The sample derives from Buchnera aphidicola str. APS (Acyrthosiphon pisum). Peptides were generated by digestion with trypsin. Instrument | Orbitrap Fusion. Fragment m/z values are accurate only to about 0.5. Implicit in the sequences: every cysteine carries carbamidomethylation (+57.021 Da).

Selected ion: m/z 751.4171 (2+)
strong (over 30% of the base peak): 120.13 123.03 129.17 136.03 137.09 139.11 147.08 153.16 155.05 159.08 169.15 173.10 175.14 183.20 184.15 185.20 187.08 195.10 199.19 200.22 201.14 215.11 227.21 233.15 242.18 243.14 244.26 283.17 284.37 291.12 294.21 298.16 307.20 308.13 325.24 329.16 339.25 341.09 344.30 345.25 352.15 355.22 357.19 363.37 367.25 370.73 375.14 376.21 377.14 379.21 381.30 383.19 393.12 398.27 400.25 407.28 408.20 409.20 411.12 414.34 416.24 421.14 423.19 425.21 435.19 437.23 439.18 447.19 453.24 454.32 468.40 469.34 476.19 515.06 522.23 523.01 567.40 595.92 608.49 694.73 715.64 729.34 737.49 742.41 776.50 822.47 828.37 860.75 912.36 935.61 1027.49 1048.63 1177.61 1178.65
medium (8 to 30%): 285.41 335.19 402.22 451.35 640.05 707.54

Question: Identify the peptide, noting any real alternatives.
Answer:
1. NPIEIIDVSNIFK | very high

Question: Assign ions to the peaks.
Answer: imm(F) 120.13 | y1 147.08 | y2 294.21 | b3 325.24 | y3 407.28 | b4 454.32 | b5 567.40 | y5 608.49 | y6 707.54 | p-H2O++ 742.41 | y7 822.47 | y8 935.61 | y9 1048.63 | y10 1177.61 | y10 isotope 1178.65